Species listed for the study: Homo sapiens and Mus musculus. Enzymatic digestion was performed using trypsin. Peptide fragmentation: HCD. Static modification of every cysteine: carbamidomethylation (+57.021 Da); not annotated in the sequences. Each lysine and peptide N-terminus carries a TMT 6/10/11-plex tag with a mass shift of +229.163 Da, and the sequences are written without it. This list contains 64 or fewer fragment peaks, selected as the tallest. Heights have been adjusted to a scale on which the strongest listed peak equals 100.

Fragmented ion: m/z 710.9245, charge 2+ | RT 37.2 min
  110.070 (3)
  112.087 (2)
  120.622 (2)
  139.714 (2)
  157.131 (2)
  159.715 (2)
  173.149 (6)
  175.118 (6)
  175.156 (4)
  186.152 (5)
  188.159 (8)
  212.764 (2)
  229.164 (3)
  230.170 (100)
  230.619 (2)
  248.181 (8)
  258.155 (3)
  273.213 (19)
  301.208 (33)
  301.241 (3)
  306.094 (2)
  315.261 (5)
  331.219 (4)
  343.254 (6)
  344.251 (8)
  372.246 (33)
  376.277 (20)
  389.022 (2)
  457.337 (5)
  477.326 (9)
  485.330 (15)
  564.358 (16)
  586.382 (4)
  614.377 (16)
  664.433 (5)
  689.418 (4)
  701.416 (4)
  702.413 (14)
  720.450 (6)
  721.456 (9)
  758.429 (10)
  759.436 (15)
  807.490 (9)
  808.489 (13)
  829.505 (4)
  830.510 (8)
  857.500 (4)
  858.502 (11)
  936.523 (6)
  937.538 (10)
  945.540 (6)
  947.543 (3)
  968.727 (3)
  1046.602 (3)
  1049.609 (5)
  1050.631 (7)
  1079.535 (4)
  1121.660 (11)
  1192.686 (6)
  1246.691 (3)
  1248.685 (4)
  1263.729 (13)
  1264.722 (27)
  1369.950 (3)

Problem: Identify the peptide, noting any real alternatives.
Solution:
#1 AALESGVSTK (confidence 99%)

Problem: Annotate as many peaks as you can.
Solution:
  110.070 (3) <?>
  112.087 (2) <?>
  120.622 (2) <?>
  139.714 (2) <?>
  157.131 (2) <?>
  159.715 (2) <?>
  173.149 (6) <?>
  175.118 (6) <?>
  175.156 (4) <?>
  186.152 (5) <?>
  188.159 (8) <?>
  212.764 (2) <?>
  229.164 (3) <?>
  230.170 (100) <whole tag>
  230.619 (2) <?>
  248.181 (8) <?>
  258.155 (3) <?>
  273.213 (19) <a(1)>
  301.208 (33) <b(1)>
  301.241 (3) <?>
  306.094 (2) <?>
  315.261 (5) <?>
  331.219 (4) <?>
  343.254 (6) <?>
  344.251 (8) <a(2)>
  372.246 (33) <b(2)>
  376.277 (20) <y(1)>
  389.022 (2) <?>
  457.337 (5) <a(3)>
  477.326 (9) <y(2)>
  485.330 (15) <b(3)>
  564.358 (16) <y(3)>
  586.382 (4) <a(4)>
  614.377 (16) <b(4)>
  664.433 (5) <?>
  689.418 (4) <?>
  701.416 (4) <?>
  702.413 (14) <p-NH3++>
  720.450 (6) <y(5)>
  721.456 (9) <?>
  758.429 (10) <b(6)>
  759.436 (15) <?>
  807.490 (9) <y(6)>
  808.489 (13) <?>
  829.505 (4) <a(7)>
  830.510 (8) <?>
  857.500 (4) <b(7)>
  858.502 (11) <?>
  936.523 (6) <y(7)>
  937.538 (10) <?>
  945.540 (6) <?>
  947.543 (3) <?>
  968.727 (3) <?>
  1046.602 (3) <?>
  1049.609 (5) <y(8)>
  1050.631 (7) <?>
  1079.535 (4) <?>
  1121.660 (11) <?>
  1192.686 (6) <?>
  1246.691 (3) <?>
  1248.685 (4) <?>
  1263.729 (13) <?>
  1264.722 (27) <?>
  1369.950 (3) <?>

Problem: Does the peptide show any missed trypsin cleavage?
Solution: Zero missed sites.